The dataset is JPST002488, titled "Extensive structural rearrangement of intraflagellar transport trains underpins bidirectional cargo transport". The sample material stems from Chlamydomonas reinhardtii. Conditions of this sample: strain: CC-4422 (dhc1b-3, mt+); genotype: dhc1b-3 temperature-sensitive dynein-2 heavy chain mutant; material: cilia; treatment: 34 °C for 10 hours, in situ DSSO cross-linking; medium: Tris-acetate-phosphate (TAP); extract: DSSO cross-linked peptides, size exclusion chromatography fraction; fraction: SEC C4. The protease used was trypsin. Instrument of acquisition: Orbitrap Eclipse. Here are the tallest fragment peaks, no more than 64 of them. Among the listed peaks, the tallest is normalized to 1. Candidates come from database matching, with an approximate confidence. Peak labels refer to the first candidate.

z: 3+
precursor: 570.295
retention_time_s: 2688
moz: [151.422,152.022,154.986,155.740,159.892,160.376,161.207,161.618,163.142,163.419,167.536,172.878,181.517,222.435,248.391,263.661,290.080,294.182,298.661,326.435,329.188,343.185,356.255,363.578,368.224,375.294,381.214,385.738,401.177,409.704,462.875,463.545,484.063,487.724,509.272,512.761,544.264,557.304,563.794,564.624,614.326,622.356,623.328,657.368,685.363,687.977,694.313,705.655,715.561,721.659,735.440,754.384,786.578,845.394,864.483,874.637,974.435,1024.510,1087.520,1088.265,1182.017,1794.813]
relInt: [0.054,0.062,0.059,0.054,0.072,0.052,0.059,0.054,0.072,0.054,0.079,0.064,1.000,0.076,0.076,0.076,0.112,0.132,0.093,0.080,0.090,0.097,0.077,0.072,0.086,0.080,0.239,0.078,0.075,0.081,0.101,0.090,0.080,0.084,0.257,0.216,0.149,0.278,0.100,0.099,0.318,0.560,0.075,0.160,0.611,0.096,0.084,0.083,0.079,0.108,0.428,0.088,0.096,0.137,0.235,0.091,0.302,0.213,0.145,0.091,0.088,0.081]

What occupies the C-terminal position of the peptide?
It is lysine (K).

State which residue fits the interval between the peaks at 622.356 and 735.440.
The separation is 113.084, consistent with leucine or isoleucine (L/I) at residue mass 113.084.

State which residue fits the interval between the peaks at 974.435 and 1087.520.
The spacing comes out at 113.085. That corresponds to leucine or isoleucine (L/I), residue mass 113.084.

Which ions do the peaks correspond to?
685.363 -> b7, 622.356 -> y5, 735.440 -> y6, 614.326 -> b6, 974.435 -> b9, 557.304 -> b5, 509.272 -> y4, 381.214 -> y3, 864.483 -> y7, 512.761 -> y8 2+, 1024.510 -> y8, 657.368 -> a7, 544.264 -> b10 2+, 1087.520 -> b10, 845.394 -> b8, 294.182 -> y2, 290.080 -> int C[Carbamidomethyl]E, 564.624 -> prec-NH3 3+, 343.185 -> b7 2+, 298.661 -> b6-H2O 2+, 368.224 -> y6 2+, 487.724 -> b9 2+

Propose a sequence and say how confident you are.
1) LRSAEGAC[Carbamidomethyl]ELLQSFK: 99%

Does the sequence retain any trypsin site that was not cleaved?
missed=1; after R2.

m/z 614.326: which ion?
m/z 614.326 corresponds to b6, i.e. the first 6 residues (LRSAEG), charge 1+.